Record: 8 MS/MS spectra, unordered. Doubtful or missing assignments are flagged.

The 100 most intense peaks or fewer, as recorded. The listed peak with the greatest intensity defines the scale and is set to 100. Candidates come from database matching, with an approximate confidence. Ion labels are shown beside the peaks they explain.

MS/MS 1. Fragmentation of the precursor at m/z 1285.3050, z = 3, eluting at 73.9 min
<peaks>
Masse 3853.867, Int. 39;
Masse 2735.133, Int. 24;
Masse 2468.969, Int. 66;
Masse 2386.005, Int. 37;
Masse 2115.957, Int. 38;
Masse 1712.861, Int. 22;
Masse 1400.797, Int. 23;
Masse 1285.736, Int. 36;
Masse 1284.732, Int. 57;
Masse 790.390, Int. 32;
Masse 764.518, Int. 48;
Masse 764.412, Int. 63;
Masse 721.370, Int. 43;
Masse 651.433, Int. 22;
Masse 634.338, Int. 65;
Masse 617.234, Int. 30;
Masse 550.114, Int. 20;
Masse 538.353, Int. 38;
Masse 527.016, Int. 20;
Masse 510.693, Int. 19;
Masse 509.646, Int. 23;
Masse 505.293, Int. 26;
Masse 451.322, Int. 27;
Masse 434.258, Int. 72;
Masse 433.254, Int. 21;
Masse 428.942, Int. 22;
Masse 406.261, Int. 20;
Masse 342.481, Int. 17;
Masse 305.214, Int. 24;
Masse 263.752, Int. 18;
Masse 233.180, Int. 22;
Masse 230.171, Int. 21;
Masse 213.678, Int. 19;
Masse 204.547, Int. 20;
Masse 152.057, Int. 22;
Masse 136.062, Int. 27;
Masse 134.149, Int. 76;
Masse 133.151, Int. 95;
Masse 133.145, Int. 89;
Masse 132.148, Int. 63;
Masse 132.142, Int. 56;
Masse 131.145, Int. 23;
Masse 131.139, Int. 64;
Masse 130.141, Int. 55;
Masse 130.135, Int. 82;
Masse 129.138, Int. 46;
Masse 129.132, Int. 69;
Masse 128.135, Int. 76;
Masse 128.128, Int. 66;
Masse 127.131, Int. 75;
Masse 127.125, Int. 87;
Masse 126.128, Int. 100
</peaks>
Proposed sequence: not identified

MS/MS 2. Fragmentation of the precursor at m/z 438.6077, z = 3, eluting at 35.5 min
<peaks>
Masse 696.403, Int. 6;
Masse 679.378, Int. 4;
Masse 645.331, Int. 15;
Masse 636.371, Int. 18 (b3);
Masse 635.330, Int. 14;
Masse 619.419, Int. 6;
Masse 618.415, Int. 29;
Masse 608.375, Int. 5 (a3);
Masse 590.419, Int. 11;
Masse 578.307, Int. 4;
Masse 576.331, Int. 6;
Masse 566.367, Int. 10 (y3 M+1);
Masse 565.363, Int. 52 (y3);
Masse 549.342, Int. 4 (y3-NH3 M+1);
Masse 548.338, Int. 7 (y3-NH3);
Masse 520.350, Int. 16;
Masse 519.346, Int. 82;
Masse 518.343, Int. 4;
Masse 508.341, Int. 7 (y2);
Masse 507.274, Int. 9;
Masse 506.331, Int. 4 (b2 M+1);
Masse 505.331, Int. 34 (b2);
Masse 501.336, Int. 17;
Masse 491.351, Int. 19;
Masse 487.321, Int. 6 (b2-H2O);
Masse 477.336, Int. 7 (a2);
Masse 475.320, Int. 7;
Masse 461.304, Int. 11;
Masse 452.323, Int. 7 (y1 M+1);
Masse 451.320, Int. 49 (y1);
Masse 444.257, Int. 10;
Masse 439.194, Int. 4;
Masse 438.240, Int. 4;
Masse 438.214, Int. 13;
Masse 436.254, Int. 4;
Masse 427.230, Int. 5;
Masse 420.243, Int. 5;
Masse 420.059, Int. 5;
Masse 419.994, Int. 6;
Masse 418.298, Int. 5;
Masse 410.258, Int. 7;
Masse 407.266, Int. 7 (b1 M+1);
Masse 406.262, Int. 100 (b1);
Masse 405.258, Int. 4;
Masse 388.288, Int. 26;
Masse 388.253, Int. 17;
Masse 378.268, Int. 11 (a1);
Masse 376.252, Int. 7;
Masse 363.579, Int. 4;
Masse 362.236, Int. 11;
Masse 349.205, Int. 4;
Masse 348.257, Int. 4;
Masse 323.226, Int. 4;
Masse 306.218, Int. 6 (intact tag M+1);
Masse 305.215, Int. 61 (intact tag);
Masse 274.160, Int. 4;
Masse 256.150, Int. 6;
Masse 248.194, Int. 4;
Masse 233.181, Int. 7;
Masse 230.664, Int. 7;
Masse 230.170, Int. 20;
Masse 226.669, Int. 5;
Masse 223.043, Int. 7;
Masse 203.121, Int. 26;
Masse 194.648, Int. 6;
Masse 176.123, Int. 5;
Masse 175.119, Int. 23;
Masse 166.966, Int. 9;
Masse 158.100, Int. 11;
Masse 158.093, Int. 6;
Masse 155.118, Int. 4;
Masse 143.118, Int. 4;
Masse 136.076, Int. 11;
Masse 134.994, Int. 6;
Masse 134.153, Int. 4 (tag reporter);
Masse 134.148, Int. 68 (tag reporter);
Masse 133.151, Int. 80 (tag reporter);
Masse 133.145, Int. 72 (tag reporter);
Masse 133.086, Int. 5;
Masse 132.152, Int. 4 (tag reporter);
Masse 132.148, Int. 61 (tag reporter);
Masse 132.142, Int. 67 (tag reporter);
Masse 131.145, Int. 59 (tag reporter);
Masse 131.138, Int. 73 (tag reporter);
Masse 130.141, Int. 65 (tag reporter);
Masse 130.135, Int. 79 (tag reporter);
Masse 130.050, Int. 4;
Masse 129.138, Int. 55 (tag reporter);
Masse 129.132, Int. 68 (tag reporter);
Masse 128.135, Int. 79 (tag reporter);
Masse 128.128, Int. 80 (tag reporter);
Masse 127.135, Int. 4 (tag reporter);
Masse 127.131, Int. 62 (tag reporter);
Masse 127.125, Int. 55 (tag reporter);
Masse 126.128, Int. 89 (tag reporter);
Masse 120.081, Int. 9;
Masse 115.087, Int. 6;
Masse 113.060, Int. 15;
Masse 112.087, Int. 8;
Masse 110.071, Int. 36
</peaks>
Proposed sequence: (+304.21)-TVMIGGK(+304.21)
Probability: 0.70
Other possibilities: none of these (0.30)

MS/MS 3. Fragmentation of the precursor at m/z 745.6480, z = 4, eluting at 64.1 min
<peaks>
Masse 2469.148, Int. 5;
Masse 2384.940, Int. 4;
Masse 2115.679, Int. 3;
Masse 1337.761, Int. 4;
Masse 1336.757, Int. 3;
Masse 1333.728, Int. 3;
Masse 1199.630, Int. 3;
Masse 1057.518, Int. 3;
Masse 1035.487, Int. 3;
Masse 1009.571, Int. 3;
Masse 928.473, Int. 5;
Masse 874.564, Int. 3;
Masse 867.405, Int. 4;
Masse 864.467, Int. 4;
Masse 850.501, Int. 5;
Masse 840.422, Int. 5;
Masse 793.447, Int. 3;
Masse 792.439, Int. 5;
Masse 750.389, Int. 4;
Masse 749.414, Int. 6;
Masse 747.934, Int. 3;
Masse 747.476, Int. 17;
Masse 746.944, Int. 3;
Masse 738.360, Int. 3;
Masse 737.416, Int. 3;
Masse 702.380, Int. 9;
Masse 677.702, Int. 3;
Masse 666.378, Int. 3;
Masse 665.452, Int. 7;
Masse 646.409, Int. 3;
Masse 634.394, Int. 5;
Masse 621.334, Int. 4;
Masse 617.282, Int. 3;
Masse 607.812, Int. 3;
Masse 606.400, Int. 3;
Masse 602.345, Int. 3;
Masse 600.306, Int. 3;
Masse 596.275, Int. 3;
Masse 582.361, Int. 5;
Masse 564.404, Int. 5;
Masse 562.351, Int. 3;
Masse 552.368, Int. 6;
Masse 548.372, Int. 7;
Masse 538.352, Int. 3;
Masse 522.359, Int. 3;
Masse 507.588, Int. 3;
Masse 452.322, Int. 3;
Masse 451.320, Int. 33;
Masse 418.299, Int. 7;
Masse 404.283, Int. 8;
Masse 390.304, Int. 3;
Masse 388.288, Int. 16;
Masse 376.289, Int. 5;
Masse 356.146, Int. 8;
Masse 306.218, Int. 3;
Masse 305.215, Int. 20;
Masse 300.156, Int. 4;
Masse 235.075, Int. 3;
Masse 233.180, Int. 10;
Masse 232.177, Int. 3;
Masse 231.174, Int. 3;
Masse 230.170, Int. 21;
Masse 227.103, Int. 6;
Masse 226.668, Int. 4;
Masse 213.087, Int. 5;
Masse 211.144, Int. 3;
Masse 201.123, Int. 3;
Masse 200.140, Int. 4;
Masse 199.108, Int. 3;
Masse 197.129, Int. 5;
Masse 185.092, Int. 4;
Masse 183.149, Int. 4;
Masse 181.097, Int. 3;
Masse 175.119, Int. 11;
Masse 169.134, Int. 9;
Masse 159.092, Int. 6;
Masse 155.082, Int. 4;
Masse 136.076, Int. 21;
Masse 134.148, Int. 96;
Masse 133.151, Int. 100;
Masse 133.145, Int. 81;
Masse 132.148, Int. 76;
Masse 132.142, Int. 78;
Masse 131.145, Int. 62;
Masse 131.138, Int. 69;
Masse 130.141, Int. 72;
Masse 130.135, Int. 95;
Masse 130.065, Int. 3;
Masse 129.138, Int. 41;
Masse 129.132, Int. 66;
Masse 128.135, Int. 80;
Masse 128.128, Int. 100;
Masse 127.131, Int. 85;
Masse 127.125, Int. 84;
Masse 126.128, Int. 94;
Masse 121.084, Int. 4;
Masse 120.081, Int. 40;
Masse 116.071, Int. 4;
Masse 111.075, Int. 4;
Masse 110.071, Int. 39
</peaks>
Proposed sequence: not identified

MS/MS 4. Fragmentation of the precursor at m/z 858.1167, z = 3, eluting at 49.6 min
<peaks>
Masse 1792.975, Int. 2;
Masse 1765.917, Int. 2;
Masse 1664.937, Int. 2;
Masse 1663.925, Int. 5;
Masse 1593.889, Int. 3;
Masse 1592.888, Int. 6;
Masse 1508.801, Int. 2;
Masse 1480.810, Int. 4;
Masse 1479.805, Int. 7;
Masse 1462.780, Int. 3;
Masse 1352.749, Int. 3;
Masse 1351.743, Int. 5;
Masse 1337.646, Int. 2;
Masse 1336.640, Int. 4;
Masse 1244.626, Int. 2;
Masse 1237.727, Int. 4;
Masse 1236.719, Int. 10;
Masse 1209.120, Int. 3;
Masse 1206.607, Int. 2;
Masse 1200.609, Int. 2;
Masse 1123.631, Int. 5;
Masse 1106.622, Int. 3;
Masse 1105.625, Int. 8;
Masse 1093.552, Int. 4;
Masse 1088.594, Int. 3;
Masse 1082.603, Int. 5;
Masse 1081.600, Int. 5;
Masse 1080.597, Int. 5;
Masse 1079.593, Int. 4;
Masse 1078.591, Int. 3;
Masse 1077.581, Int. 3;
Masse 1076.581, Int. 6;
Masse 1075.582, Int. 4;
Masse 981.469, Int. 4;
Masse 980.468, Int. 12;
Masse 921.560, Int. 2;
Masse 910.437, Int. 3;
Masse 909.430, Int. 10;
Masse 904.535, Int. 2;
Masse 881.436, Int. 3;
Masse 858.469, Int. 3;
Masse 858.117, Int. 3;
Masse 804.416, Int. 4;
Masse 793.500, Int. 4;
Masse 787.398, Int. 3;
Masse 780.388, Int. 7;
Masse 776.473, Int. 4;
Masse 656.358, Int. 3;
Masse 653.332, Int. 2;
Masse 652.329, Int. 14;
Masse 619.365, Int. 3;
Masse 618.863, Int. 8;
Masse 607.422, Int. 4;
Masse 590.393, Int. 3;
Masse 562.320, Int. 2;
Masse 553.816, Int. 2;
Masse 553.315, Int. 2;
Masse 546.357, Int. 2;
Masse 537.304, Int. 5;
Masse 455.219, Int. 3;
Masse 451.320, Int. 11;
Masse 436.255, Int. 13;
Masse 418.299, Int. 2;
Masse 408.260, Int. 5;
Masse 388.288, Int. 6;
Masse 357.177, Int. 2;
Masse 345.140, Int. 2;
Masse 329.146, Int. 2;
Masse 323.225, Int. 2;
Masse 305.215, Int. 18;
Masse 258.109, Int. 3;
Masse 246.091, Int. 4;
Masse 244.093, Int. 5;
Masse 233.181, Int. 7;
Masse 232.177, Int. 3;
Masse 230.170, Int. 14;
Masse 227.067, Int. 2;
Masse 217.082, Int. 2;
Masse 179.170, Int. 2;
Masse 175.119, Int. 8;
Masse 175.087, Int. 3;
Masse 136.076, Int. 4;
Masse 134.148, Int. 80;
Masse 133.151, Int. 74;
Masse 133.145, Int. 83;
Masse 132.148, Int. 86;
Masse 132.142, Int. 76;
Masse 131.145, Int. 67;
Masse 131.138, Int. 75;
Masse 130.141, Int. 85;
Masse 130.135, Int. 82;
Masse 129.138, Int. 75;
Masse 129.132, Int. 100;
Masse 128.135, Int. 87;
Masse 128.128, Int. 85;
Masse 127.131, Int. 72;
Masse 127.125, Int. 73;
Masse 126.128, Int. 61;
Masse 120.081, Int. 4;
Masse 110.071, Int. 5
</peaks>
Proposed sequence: no reliable match

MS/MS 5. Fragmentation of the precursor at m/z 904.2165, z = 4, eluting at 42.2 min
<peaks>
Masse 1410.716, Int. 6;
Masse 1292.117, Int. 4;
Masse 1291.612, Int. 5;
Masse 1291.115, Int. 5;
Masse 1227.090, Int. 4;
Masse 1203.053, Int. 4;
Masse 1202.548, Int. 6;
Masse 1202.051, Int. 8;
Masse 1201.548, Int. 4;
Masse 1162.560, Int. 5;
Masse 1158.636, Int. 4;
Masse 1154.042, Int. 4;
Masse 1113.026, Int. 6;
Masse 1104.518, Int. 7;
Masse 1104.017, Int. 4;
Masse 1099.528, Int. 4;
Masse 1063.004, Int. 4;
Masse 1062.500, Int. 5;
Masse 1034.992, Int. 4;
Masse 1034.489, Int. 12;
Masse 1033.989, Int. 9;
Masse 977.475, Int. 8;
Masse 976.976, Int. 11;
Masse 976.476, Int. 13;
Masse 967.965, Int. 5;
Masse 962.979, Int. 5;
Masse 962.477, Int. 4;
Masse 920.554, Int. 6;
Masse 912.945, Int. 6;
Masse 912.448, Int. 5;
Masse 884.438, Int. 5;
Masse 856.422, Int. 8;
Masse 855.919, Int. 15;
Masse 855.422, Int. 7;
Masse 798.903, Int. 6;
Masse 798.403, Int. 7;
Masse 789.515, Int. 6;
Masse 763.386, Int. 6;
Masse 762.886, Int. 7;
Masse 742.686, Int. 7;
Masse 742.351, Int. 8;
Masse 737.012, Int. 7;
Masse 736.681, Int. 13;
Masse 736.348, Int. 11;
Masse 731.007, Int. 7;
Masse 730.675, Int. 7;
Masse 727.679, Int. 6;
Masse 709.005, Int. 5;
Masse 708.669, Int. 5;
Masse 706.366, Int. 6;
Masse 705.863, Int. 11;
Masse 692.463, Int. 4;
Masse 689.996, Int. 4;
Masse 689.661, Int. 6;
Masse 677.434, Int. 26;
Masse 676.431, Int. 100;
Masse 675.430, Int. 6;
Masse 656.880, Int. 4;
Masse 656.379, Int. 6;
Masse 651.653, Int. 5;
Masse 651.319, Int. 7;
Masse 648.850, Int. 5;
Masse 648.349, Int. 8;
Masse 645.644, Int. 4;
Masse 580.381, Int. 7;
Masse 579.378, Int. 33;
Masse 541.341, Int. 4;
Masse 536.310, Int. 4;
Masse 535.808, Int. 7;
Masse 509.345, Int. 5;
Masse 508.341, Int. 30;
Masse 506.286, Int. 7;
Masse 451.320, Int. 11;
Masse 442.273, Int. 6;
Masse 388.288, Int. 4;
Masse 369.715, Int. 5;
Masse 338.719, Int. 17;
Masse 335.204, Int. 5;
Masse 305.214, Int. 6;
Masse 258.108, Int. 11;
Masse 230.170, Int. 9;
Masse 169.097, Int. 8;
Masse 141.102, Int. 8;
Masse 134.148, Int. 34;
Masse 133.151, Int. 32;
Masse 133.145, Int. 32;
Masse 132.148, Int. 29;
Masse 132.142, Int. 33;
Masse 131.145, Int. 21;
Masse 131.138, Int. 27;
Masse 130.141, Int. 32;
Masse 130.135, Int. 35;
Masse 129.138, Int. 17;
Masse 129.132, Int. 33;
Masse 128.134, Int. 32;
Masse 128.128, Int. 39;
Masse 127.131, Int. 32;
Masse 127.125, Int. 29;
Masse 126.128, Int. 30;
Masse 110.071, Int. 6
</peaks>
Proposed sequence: no confident match

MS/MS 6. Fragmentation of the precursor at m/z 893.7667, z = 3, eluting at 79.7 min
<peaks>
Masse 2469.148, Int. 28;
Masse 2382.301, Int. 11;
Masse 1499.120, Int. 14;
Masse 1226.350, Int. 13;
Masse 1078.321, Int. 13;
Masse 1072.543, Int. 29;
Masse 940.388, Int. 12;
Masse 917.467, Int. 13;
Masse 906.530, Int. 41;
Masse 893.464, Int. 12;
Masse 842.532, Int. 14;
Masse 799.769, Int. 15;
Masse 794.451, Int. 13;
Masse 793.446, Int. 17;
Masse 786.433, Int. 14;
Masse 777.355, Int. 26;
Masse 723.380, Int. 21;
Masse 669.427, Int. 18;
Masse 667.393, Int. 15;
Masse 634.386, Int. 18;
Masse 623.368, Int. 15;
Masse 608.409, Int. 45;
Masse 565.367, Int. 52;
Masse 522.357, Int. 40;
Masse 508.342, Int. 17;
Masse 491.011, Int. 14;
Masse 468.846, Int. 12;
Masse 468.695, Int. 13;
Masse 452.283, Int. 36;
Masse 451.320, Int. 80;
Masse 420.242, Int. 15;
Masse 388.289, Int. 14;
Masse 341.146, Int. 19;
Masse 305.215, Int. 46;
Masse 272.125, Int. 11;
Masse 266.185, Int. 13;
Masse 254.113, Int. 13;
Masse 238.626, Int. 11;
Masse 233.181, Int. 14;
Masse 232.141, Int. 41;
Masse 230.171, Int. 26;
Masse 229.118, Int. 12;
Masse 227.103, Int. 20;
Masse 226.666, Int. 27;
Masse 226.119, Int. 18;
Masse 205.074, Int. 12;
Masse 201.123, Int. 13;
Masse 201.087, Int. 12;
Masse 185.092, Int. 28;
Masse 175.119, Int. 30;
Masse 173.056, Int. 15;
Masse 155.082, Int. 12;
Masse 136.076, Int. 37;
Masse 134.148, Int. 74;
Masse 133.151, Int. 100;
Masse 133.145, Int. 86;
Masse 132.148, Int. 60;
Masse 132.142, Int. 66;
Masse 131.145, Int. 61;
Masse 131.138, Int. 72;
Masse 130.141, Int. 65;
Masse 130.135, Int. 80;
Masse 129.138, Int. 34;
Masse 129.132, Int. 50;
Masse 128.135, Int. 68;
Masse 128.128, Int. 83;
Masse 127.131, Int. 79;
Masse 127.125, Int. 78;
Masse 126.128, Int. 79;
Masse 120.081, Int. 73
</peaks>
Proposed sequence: no peptide assigned

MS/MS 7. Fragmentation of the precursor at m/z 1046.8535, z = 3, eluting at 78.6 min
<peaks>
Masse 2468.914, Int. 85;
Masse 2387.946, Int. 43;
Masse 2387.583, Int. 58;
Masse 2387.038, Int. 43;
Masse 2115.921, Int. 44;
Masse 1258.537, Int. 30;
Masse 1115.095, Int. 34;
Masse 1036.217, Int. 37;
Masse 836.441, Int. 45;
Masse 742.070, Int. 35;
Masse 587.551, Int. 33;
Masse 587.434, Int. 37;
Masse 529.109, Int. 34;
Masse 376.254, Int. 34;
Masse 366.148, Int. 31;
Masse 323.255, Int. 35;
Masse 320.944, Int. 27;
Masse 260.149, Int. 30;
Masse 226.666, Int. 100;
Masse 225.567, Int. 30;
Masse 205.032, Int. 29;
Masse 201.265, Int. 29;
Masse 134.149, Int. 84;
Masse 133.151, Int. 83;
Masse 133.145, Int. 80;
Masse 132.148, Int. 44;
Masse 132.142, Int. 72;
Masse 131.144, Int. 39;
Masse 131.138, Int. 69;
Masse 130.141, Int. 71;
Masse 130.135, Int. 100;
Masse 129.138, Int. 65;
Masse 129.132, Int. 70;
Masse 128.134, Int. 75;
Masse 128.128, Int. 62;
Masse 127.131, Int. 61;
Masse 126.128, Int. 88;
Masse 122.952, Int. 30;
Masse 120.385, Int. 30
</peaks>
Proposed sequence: no reliable match

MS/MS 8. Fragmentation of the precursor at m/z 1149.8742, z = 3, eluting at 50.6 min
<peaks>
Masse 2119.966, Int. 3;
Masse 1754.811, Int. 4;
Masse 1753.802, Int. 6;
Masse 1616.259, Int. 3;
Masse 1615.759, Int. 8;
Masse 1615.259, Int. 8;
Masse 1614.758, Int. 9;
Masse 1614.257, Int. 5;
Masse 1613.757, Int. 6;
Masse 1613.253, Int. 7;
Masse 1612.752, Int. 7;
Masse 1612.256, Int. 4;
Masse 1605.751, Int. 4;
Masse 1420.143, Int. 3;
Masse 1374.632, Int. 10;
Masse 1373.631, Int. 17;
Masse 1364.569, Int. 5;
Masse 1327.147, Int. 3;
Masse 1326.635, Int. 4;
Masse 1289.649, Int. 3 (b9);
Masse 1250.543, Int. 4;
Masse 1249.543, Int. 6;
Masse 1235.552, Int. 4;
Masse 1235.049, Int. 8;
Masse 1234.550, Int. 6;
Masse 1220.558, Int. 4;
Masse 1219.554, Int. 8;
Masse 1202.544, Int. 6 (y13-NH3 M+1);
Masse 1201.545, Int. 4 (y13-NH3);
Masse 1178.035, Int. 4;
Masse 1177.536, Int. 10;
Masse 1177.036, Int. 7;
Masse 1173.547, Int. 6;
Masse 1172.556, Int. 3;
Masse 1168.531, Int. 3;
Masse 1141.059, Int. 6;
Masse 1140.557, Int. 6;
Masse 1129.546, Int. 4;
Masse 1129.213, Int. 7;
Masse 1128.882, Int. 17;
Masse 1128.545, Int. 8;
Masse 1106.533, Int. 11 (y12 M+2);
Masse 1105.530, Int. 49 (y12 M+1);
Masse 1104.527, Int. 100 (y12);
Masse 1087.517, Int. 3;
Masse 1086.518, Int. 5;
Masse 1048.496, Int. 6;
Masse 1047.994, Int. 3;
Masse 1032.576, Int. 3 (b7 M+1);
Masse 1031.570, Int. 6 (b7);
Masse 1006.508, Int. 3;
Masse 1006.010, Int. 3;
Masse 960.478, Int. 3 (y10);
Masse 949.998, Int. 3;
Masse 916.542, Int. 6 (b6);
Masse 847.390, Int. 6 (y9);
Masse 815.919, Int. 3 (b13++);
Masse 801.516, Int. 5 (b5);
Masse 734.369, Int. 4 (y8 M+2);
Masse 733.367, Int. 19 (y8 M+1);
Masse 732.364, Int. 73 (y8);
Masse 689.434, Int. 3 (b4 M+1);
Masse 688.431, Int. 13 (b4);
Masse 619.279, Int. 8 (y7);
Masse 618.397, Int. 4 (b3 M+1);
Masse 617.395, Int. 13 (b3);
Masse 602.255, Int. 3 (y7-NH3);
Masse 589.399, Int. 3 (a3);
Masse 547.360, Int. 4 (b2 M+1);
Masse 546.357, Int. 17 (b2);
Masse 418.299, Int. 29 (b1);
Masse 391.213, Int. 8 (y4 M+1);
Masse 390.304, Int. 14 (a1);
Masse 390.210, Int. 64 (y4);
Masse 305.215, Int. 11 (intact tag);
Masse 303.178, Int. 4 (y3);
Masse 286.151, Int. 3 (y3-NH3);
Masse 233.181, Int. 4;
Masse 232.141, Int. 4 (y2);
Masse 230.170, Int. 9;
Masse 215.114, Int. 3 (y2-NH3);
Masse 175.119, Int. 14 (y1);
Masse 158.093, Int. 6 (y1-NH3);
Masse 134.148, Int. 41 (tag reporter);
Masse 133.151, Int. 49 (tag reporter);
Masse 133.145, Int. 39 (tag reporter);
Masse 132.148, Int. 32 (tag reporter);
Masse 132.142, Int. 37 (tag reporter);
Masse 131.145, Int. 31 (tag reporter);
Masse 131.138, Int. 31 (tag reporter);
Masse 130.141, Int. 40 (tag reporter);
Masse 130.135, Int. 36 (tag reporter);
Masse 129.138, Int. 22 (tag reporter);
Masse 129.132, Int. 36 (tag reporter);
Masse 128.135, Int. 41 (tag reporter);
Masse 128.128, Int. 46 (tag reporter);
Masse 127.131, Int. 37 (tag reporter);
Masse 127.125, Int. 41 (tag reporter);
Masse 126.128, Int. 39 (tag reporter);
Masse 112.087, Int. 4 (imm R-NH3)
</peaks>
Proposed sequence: (+304.21)-LQAALDDEEAGGRPAM(+15.99)EPGNGSLDLGGDSAGR at M+1
Probability: 0.90

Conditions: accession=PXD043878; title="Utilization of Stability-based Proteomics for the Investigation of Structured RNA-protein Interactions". Derived from Homo sapiens. The sample: strain: LNCaP; material: nuclear lysate. Enzyme used for proteolysis: trypsin. The measurements used Orbitrap Exploris 480 as the mass spectrometer and HCD for fragmentation.